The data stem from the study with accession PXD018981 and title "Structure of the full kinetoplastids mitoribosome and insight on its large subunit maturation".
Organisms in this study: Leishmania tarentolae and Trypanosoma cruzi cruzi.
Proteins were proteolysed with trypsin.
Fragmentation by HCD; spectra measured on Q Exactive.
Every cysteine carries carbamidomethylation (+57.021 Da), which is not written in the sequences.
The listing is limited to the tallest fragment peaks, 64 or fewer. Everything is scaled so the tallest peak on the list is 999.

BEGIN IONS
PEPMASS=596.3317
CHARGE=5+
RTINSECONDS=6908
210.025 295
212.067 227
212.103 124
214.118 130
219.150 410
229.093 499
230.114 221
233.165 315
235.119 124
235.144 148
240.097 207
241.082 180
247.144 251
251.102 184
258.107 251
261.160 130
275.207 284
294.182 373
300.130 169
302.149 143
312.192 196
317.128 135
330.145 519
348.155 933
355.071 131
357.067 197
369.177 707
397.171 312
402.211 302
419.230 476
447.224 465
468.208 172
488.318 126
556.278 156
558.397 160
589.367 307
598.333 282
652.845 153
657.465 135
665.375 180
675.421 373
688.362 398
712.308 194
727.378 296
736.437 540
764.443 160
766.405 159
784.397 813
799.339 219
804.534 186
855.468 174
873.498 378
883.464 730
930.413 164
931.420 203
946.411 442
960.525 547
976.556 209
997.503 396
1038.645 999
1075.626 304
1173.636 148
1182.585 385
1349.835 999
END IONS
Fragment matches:
y2	275.21
internal PTL-H2O	294.18
internal NNA	300.13
internal PTL	312.19
internal PSY-H2O	330.15
internal PSY	348.16
b4	402.21
internal PSYV	447.22
b11++	556.28
y5	558.40
b6	598.33
y6	657.47
internal PHFVAL	665.38
y12++	675.42
b7	727.38
b8	784.40
y7	804.53
a9	855.47
b9	883.46
b10	997.50
y9	1038.65
b12	1182.59
y12	1349.84
Peptide matches:
1. SSARPVEGVNNAPSYVPTLPHFVALVKK: secure, 99%
Modified residues: none
Chemical formula: C136H217N37O38
Theoretical neutral mass: 2976.6185 Da
Share of listed intensity explained: 47%
Bonds covered: 14 of 27
Measured neutral mass: 2976.622 Da